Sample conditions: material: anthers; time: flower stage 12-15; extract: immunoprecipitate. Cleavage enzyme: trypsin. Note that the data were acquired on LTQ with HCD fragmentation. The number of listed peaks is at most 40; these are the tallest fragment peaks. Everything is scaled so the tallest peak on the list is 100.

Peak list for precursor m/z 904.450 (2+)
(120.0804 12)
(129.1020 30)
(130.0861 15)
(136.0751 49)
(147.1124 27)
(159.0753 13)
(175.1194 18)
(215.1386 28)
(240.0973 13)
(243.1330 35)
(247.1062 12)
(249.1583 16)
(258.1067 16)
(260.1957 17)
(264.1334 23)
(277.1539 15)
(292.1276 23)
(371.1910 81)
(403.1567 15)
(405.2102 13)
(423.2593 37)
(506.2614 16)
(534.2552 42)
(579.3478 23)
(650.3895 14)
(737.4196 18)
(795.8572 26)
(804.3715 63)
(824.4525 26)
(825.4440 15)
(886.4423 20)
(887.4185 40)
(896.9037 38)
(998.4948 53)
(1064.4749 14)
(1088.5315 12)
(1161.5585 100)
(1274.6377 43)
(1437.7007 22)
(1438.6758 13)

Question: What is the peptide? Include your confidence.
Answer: LEQYIYC(+71.04)SSAGVYLK
Confidence: 0.90
Other contenders: none in contention

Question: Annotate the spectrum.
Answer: y1-H2O 129.1020 | y1-NH3 130.0861 | immonium Y 136.0751 | y1 147.1124 | int(SA) 159.0753 | a2 215.1386 | int(EQ-H2O) 240.0973 | b2 243.1330 | int(YI-CO) 249.1583 | int(EQ) 258.1067 | y2 260.1957 | int(QY-CO) 264.1334 | int(YI) 277.1539 | int(QY) 292.1276 | b3 371.1910 | int(QYI) 405.2102 | y3 423.2593 | a4 506.2614 | b4 534.2552 | y5 579.3478 | y6 650.3895 | y7 737.4196 | y8 824.4525 | y9 998.4948 | y10 1161.5585 | y11 1274.6377 | y12 1437.7007

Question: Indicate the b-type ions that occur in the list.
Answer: b2, b3 and b4.

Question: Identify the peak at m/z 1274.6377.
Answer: m/z 1274.6377 = y11; the last 11 residues (IYCSSAGVYLK), charge 1+.

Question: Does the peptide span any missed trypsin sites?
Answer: No.